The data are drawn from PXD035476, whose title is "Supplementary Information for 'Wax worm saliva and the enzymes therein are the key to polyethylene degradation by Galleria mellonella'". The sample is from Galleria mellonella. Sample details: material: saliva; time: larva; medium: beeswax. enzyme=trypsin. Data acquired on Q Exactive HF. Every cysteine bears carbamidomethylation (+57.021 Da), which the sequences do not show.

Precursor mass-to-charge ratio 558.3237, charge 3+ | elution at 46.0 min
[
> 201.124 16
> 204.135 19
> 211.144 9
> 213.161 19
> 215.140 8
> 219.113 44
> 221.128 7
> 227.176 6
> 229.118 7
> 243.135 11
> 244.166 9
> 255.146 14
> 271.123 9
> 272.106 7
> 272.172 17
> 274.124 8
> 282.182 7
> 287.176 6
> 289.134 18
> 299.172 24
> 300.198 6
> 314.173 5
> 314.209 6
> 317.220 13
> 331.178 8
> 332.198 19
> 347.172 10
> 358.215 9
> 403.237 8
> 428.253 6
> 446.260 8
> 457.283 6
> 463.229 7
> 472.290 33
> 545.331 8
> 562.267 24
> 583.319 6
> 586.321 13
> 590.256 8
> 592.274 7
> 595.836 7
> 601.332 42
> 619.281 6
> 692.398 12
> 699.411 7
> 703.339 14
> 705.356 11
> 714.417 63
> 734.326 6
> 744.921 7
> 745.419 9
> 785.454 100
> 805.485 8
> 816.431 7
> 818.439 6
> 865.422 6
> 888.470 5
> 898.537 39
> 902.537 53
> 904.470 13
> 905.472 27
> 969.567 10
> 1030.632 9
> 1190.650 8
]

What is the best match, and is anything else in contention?
ALNALCKPLFVELGK
Confidence: near certain

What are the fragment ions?
204.135 y2+; 299.172 b3+; 317.220 y3+; 428.253 y4-H2O+; 446.260 y4+; 545.331 y5+; 595.836 y10++; 692.398 y6+; 744.921 y13++; 745.419 y13++ iso1; 805.485 y7+; 902.537 y8+; 1030.632 y9+